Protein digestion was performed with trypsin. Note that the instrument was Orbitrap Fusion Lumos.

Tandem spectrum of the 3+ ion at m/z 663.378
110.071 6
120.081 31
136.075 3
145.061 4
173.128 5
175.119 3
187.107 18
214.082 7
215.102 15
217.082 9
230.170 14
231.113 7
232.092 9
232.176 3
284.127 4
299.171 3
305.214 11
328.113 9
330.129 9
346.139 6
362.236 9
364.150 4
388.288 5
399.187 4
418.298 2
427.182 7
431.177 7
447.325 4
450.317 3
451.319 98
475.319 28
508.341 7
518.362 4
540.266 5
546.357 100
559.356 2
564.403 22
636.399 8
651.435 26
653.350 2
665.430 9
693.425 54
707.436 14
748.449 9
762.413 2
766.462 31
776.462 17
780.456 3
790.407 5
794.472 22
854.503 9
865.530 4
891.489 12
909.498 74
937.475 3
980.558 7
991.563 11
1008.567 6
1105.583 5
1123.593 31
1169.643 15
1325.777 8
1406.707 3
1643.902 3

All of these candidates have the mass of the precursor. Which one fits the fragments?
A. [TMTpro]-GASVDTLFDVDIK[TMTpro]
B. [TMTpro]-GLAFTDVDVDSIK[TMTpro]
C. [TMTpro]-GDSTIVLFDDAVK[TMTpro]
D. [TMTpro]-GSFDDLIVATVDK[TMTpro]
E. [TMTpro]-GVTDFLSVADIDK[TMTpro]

B: [TMTpro]-GLAFTDVDVDSIK[TMTpro]. Looking at matched b and y ions, we get 3 for A, 14 for B, 2 for C, 3 for D and 3 for E.

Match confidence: confident
Fragment assignments:
120.081 → imm(F)
187.107 → DV-CO internal
215.102 → DV internal
217.082 → TD internal
305.214 → cleaved tag
330.129 → DVD internal
346.139 → FTD-H2O internal
362.236 → b1
364.150 → FTD internal
431.177 → TDVD internal
447.325 → a2
451.319 → y1
475.319 → b2
518.362 → a3
546.357 → b3
564.403 → y2
651.435 → y3
665.430 → a4
693.425 → b4
748.449 → y4-H2O
766.462 → y4
776.462 → b5-H2O
794.472 → b5
865.530 → y5
891.489 → b6-H2O
909.498 → b6
980.558 → y6
1008.567 → b7
1105.583 → b8-H2O
1123.593 → b8
1406.707 → b11-H2O